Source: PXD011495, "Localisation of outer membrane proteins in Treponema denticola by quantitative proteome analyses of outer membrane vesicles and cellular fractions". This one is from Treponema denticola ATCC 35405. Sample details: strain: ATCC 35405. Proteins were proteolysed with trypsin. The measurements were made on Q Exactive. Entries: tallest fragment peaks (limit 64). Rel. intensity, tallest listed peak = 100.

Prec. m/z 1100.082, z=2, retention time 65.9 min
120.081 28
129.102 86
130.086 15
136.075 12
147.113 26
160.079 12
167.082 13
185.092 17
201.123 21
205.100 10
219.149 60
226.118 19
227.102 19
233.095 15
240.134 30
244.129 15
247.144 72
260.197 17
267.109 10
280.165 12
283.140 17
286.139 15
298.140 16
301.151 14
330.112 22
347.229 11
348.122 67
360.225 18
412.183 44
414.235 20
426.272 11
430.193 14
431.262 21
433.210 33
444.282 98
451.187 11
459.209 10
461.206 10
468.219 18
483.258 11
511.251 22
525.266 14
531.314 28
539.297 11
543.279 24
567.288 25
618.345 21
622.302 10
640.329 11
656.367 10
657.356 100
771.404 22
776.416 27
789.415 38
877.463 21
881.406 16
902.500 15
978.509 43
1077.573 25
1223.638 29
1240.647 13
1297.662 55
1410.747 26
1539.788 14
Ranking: {"VFLGDKEIGYVTTGTSSPSLK": "99%"}
Modified residues: none
Elemental formula: C99H159N23O33
Calculated monoisotopic mass: 2198.1471 Da
Explained intensity: 61%
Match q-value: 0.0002
Order not shown by the fragments: V1-F2, G4-K6, G14-T15
Fragment matches: 120.08 F immonium | 129.10 y1-H2O | 130.09 y1-NH3 | 136.08 Y immonium | 147.11 y1 | 167.08 SP-H2O internal | 185.09 SP internal | 201.12 VT internal | 219.15 a2 | 244.13 DK internal | 247.14 b2 | 260.20 y2 | 286.14 LGD internal | 301.15 GDK internal | 347.23 y3 | 360.23 b3 | 414.24 LGDK internal | 426.27 y4-H2O | 430.19 GDKE internal | 433.21 FLGD internal | 444.28 y4 | 531.31 y5 | 539.30 y11^2 | 618.35 y6 | 640.33 y13-H2O^2 | 771.40 b7-H2O | 776.42 y8 | 789.42 b7 | 877.46 y9 | 902.50 b8 | 978.51 y10 | 1077.57 y11 | 1240.65 y12 | 1297.66 y13 | 1410.75 y14 | 1539.79 y15